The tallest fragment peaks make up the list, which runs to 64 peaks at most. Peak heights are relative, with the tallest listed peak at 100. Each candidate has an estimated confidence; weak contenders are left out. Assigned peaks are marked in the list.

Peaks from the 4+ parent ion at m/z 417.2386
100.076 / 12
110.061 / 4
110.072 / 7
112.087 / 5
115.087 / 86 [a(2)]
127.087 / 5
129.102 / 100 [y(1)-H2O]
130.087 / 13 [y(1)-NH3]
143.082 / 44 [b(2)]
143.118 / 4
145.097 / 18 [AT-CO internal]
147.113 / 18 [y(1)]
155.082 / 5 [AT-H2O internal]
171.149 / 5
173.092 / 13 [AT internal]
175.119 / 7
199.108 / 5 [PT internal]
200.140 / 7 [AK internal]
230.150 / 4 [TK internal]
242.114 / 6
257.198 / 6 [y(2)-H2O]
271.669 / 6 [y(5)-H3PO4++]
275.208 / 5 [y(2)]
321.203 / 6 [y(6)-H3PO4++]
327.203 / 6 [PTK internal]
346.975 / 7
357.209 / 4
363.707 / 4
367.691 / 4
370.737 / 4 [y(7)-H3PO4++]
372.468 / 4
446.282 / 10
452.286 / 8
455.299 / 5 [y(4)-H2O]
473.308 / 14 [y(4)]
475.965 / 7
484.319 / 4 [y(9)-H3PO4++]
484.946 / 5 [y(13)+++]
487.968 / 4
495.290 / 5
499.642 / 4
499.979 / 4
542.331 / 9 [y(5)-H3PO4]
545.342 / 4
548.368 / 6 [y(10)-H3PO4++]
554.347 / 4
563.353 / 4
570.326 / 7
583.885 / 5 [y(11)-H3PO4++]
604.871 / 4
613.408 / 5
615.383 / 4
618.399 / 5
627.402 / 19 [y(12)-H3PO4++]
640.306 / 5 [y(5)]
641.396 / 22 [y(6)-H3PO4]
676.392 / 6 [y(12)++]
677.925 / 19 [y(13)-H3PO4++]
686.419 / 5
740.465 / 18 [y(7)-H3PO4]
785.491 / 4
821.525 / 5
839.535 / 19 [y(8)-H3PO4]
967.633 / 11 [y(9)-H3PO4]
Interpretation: AAATSAKKVVVS[Phospho]PTKK
Estimated probability: 0.99
Close rivals: n/a
Formula: C70H129N20O24P
Calculated mass: 1664.9226 Da
Precursor mass error: +1.6 ppm
Order taken from the database: S5-V11, P13-T14

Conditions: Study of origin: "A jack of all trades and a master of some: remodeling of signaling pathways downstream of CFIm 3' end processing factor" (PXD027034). Taxon: Homo sapiens. Conditions of this sample: material: cultured cells (cell line). Instrument for these spectra: Q Exactive HF.